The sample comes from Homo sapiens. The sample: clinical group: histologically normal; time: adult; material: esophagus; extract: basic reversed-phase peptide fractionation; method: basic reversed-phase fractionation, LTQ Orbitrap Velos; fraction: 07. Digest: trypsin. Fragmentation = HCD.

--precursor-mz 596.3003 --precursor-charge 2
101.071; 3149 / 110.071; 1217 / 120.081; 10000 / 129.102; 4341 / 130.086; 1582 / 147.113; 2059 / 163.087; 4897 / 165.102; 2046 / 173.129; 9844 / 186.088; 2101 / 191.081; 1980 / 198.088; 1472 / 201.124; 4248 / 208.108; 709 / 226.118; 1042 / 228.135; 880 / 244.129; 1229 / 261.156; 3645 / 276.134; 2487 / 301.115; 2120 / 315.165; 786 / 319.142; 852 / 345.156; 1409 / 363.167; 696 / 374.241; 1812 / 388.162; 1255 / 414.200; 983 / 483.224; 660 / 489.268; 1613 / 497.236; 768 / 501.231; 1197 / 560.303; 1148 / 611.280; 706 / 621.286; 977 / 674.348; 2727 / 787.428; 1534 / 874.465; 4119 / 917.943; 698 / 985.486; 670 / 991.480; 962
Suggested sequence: [Acetyl]-FQSLNADINK [90%]
Chemical formula: C52H82N14O18 | Precursor error: -6.0 ppm | Matched intensity: 71% | Backbone bonds with an ion: 8 of 9 | Species: Homo sapiens | Precursor neutral mass: 1190.586 Da | Order not fixed by the main ion series: F1-Q2
Peak labels: 101.071 = immonium Q; 120.081 = immonium F; 129.102 = y(1)-18; 130.086 = y(1)-17; 147.113 = y(1); 173.129 = int. SL-28; 186.088 = int. NA; 201.124 = int. SL; 228.135 = int. LN; 244.129 = y(2)-17; 261.156 = y(2); 301.115 = b(2)-17; 315.165 = int. SLN; 374.241 = y(3); 414.200 = int. LNAD; 489.268 = y(4); 501.231 = b(4)-17; 560.303 = y(5); 674.348 = y(6); 787.428 = y(7); 874.465 = y(8); 985.486 = y(9)-17